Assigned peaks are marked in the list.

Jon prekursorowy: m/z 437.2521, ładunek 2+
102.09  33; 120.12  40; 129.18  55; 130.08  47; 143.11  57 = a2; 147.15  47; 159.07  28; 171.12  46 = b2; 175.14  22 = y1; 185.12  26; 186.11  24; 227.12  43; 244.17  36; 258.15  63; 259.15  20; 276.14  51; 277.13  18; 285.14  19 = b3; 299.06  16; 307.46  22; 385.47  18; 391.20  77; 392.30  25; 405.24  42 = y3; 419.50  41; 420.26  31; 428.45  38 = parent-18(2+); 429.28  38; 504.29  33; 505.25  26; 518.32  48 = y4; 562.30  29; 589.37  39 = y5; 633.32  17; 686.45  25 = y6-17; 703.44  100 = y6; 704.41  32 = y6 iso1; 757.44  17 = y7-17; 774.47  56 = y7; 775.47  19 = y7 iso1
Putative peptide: VANALVMR
How sure: high
Close rivals: nothing close
Modified residues: none
Precursor mass error: -0.6 ppm
Share of listed intensity explained: 38%
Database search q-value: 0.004
From protein: Reductase, iron-sulfur binding subunit, putative (DVU_1289, Q72CJ4)
Location: 509-516
Precursor neutral mass: 872.490 Da
Cleavage: one end was not made by the enzyme

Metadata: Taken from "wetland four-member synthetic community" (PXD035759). Protease used: trypsin. For these measurements the instrument was LTQ Orbitrap Elite and fragmentation was done by HCD. The fragment scans are low resolution (about ±0.5 m/z).